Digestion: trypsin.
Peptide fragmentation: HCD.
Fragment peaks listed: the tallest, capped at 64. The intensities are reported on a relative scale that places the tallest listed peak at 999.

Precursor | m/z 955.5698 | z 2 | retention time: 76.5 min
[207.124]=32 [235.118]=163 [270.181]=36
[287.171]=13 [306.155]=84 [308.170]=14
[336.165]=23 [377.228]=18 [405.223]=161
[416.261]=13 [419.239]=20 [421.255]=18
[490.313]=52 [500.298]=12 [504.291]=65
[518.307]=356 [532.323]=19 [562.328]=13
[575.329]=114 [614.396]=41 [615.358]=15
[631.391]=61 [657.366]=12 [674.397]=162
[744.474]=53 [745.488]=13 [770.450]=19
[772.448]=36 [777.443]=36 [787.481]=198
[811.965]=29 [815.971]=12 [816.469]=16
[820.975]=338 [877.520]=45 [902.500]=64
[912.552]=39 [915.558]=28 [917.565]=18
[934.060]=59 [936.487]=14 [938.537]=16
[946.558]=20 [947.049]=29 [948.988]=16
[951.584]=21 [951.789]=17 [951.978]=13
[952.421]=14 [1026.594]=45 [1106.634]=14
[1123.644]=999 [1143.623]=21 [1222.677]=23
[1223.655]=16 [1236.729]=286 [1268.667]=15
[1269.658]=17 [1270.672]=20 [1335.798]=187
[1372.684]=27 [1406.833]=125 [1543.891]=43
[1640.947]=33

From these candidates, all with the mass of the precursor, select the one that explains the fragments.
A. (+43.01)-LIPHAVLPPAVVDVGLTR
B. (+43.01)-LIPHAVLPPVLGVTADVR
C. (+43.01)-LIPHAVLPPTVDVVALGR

Result: C, (+43.01)-LIPHAVLPPTVDVVALGR.

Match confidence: 90%
Peak assignments:
- internal PH-CO, 207.124
- internal PH, 235.118
- b2+, 270.181
- internal PHA, 306.155
- internal HAV, 308.170
- internal PHAV, 405.223
- y4+, 416.261
- internal IPHA, 419.239
- internal HAVL, 421.255
- b4+, 504.291
- internal PHAVL, 518.307
- y11++, 562.328
- b5+, 575.329
- y6+, 614.396
- internal PHAVLP, 615.358
- b6+, 674.397
- y15++, 772.448
- b7+, 787.481
- y16-H2O++, 811.965
- y16++, 820.975
- y17++, 877.520
- precursor-H2O++, 946.558
- precursor-NH3++, 947.049
- y10+, 1026.594
- y11+, 1123.644
- y12+, 1236.729
- y13+, 1335.798
- y14+, 1406.833
- y15+, 1543.891
- y16+, 1640.947